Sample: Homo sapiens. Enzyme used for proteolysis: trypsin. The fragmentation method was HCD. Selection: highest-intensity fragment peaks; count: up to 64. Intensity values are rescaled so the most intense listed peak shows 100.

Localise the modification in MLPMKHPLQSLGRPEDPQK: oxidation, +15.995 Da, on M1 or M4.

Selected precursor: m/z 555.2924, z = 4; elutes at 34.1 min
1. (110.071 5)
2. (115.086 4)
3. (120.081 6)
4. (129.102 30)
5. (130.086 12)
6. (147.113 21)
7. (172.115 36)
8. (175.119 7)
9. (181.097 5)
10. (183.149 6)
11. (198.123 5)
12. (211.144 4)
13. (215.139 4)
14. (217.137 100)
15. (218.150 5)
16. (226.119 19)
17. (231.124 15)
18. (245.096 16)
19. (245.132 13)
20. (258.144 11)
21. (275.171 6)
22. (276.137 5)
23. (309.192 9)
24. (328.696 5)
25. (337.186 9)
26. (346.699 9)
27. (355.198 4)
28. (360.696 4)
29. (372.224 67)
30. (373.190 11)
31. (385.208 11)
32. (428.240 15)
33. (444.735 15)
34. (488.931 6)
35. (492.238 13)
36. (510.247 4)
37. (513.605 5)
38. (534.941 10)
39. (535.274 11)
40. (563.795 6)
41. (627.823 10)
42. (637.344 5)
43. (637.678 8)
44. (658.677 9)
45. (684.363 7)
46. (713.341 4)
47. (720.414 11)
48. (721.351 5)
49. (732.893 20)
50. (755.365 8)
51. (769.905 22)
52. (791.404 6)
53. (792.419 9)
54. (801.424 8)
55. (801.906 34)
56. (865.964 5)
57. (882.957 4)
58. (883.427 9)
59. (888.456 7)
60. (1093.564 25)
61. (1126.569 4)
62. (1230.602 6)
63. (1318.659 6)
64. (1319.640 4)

The site turns out to be M4: MLPM[Oxidation]KHPLQSLGRPEDPQK. M4, not M1, is consistent with b2 at 245.132 and y17³⁺ at 658.677.

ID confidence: good, 95%
Interpreted peaks: y1 147.113 | y2 275.171 | y3 372.224 | y6 713.341 | y10 1126.569 | y10²⁺ 563.795 | y11²⁺ 627.823 | y12²⁺ 684.363 | y13²⁺ 732.893 | y13³⁺ 488.931 | y14²⁺ 801.424 | y17³⁺ 658.677 | b2 245.132 | y1-H2O 129.102 | y1-NH3 130.086 | y2-NH3 258.144 | y3-NH3 355.198 | y14-H2O²⁺ 792.419 | a2 217.137 | int. LP-CO 183.149 | int. PQ-CO 198.123 | int. LP 211.144 | int. PQ 226.119 | int. PM[Oxidation] 245.096 | int. M[Oxidation]K 276.137 | int. PM[Oxidation]K 373.190 | int. PM[Oxidation]KH 510.247 | imm(H) 110.071